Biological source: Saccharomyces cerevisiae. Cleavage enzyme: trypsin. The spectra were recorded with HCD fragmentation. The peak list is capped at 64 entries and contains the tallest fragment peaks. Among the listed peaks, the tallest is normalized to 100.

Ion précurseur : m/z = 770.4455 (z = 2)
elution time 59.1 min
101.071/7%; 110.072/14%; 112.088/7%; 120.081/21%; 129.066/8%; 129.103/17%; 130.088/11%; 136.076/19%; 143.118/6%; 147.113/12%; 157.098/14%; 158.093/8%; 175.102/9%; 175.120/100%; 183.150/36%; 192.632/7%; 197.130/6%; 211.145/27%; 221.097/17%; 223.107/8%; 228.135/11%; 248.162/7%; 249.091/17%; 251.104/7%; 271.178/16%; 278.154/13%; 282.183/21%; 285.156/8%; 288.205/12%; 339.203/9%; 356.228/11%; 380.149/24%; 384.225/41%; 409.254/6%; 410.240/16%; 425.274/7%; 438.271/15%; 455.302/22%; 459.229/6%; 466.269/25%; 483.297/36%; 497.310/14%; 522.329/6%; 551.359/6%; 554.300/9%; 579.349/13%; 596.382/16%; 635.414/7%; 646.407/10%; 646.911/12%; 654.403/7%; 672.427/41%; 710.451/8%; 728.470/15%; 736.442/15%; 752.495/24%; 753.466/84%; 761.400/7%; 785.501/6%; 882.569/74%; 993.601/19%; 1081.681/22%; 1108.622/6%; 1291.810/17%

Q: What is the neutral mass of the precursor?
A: 1538.876 Da, which is the difference m/z − 1.00728 multiplied by 2.

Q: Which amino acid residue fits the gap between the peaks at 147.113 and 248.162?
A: A residue mass of 101.048, that of threonine (T), matches the observed gap of 101.049.

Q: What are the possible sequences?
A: M[+15.9949]TPLAQPLPTLLTK - 99%

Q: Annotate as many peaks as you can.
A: 101.071: imm Q, 129.103: y1-H2O, 130.088: y1-NH3, 147.113: y1, 221.097: a2, 248.162: y2, 249.091: b2, 282.183: internal-PLA, 339.203: internal-QPL, 410.240: internal-PLAQ, 425.274: internal-LPTL, 459.229: b4, 466.269: b5-CH4SO, 497.310: y9-NH3++, 522.329: internal-PLPTL, 635.414: internal-PLPTLL, 646.407: y12++, 646.911: y12++ isotope, 672.427: y6, 882.569: y8, 993.601: y9-NH3, 1081.681: y10, 1291.810: y12

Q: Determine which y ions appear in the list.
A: y1, y2, y6, y8, y10 and y12.